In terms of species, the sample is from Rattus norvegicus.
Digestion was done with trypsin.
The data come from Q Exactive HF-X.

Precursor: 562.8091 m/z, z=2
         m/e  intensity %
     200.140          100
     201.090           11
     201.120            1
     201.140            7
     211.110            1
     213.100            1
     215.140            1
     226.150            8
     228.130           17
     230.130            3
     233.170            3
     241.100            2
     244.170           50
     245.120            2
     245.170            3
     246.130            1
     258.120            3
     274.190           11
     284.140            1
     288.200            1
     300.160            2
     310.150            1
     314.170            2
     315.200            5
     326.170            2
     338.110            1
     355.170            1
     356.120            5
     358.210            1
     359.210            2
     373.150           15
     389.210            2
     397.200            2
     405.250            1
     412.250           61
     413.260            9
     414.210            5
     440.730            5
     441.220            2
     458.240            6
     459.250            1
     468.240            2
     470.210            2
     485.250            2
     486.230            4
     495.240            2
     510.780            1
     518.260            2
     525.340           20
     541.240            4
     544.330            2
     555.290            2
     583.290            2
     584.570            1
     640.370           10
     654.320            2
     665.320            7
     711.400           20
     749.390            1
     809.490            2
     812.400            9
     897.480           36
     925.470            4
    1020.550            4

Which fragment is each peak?
y2 +PK (244.170); y3 +A (315.200); y4 +P (412.250); y5 +I (525.340); y6 +D (640.370); y7 +A (711.400); y8 +W (897.480); b2 +NI (228.130); b3 +W (414.210); b4 +A (485.250); y8-17^2+ (440.730); b2-17 (211.110); a2 (200.140); int(DIP) (326.170); int(WAD) (373.150); int(IWAD) (486.230)

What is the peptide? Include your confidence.
NIWADIPAPK
Posterior probability: 99%

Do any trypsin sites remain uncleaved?
There are none.

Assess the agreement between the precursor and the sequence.
+0.9 ppm, based on a calculated m/z of 562.8086.

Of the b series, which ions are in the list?
b2, b3 and b4.

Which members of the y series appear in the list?
y2, y3, y4, y5, y6, y7 and y8.